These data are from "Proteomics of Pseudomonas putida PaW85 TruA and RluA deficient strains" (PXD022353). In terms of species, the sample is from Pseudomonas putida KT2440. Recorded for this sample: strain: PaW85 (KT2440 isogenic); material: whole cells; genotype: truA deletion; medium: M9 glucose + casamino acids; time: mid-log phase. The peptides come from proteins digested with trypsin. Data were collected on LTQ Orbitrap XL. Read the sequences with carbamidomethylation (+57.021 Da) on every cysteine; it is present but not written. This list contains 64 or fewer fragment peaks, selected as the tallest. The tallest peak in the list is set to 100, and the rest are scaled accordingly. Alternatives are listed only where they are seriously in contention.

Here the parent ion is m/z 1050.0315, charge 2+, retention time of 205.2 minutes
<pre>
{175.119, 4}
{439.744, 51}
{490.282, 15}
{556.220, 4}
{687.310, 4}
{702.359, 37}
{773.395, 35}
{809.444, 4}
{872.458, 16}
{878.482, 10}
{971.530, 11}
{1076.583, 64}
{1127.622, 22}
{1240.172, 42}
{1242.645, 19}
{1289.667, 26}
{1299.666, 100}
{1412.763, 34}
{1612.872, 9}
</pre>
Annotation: 175.119 -> y1 +R | 490.282 -> y4 +ALM | 702.359 -> y6 +PD | 773.395 -> y7 +A | 872.458 -> y8 +V | 971.530 -> y9 +V | 1127.622 -> y11 +GV | 1242.645 -> y12 +N(+0.98) | 1299.666 -> y13 +G | 1412.763 -> y14 +I | 687.310 -> b6 | 556.220 -> b5-H2O
Assignment: EGVQCLIGN(+0.98)GVVVAPDALMR (prob. 0.99)
Formula: C89H151N25O29S2 | Precursor mass error: -3.2 ppm | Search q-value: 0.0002 | Precursor neutral mass: 2098.048 Da | Residues the ladder does not order: E1-L6, G10-V11, P15-D16, A17-M19